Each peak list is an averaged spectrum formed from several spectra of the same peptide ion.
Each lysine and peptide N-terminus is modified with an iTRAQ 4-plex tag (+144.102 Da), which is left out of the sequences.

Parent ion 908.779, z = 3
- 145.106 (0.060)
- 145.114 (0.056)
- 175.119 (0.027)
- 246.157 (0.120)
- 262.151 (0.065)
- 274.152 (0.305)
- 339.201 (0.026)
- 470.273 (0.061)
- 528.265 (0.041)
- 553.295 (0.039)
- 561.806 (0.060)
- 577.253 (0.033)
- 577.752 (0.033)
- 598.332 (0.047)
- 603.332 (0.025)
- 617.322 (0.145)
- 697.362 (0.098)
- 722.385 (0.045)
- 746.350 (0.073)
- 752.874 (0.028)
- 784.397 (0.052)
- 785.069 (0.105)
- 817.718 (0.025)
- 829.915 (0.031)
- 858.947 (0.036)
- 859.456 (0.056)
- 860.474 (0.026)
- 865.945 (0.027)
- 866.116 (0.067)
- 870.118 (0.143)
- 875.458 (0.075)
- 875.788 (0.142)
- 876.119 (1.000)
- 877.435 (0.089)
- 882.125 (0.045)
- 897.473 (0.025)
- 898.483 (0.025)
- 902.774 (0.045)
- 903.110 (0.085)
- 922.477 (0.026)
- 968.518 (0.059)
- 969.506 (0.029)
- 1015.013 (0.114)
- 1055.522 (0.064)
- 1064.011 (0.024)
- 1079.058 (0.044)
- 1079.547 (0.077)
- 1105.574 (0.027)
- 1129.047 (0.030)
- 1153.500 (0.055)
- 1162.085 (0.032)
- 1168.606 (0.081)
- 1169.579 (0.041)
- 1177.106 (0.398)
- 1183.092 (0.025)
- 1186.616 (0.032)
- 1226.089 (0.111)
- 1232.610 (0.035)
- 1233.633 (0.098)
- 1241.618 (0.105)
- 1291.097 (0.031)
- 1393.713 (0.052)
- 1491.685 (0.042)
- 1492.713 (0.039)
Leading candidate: EPVQGEIAHQPLQPTGPSS(ph)RESR [outside chance, 35%] or EPVQGEIAHQPLQPTGPS(ph)SRESR [outside chance, 35%] or EPVQGEIAHQPLQPT(ph)GPSSRESR [outside chance, 25%]
Interpreted peaks for the first candidate:
- 145.106 (0.060) [cleaved tag]
- 145.114 (0.056) [none]
- 175.119 (0.027) [y1]
- 246.157 (0.120) [a1]
- 262.151 (0.065) [y2]
- 274.152 (0.305) [b1]
- 339.201 (0.026) [int(QPL)]
- 470.273 (0.061) [b3]
- 528.265 (0.041) [y10-H3PO4^2]
- 553.295 (0.039) [b9^2]
- 561.806 (0.060) [none]
- 577.253 (0.033) [y10^2]
- 577.752 (0.033) [y10^2 13C]
- 598.332 (0.047) [b4]
- 603.332 (0.025) [none]
- 617.322 (0.145) [b10^2]
- 697.362 (0.098) [y13-H3PO4^2]
- 722.385 (0.045) [b12^2]
- 746.350 (0.073) [y13^2]
- 752.874 (0.028) [none]
- 784.397 (0.052) [b6]
- 785.069 (0.105) [none]
- 817.718 (0.025) [none]
- 829.915 (0.031) [y15-H3PO4^2]
- 858.947 (0.036) [none]
- 859.456 (0.056) [none]
- 860.474 (0.026) [none]
- 865.945 (0.027) [none]
- 866.116 (0.067) [none]
- 870.118 (0.143) [none]
- 875.458 (0.075) [none]
- 875.788 (0.142) [none]
- 876.119 (1.000) [parent-H3PO4^3]
- 877.435 (0.089) [none]
- 882.125 (0.045) [none]
- 897.473 (0.025) [b7]
- 898.483 (0.025) [b7 13C]
- 902.774 (0.045) [parent-H2O^3]
- 903.110 (0.085) [parent-NH3^3]
- 922.477 (0.026) [none]
- 968.518 (0.059) [b8]
- 969.506 (0.029) [b8 13C]
- 1015.013 (0.114) [y19-H3PO4^2]
- 1055.522 (0.064) [y10-H3PO4]
- 1064.011 (0.024) [y19^2]
- 1079.058 (0.044) [none]
- 1079.547 (0.077) [none]
- 1105.574 (0.027) [b9]
- 1129.047 (0.030) [none]
- 1153.500 (0.055) [y10]
- 1162.085 (0.032) [none]
- 1168.606 (0.081) [none]
- 1169.579 (0.041) [none]
- 1177.106 (0.398) [y22-H3PO4^2]
- 1183.092 (0.025) [none]
- 1186.616 (0.032) [none]
- 1226.089 (0.111) [y22^2]
- 1232.610 (0.035) [none]
- 1233.633 (0.098) [b10]
- 1241.618 (0.105) [none]
- 1291.097 (0.031) [none]
- 1393.713 (0.052) [y13-H3PO4]
- 1491.685 (0.042) [y13]
- 1492.713 (0.039) [y13 13C]

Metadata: Taxonomy: Mus musculus. For these spectra the fragmentation method was HCD.